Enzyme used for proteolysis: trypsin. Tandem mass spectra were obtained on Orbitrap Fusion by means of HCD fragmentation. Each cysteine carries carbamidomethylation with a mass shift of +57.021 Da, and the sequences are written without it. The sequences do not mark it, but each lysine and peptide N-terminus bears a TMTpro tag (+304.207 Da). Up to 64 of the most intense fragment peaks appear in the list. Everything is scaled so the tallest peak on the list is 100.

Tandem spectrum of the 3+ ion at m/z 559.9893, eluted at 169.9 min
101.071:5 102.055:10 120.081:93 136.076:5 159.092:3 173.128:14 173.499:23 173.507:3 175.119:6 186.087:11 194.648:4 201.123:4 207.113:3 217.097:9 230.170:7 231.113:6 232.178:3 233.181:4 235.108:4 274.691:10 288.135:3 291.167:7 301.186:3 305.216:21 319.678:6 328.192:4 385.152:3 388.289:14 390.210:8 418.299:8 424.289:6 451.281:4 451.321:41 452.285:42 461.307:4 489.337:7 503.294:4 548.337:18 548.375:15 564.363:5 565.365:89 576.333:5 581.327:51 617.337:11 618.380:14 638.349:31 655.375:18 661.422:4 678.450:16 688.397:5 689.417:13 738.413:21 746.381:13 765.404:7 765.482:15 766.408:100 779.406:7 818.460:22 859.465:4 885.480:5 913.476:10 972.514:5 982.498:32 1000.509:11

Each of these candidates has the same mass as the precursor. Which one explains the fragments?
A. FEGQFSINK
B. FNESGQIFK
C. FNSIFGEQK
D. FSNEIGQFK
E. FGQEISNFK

The answer is A. b and y ions matched: 10 for A, 2 for B, 2 for C, 2 for D and 3 for E.

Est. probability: 0.99
Assignments: 766.41: b4, 120.08: imm(F), 565.37: y2, 581.33: b2, 452.29: b1, 451.32: y1, 982.50: b6-H2O, 638.35: b3, 305.22: whole tag, 738.41: a4, 548.34: y2-NH3, 678.45: y3, 765.48: y4, 173.13: internal SI-CO, 1000.51: b6, 186.09: internal GQ, 102.06: imm(E), 913.48: b5, 217.10: internal FS-H2O, 424.29: a1, 101.07: imm(Q), 885.48: a5, 972.51: a6, 235.11: internal FS, 201.12: internal SI, 661.42: y3-NH3, 207.11: internal FS-CO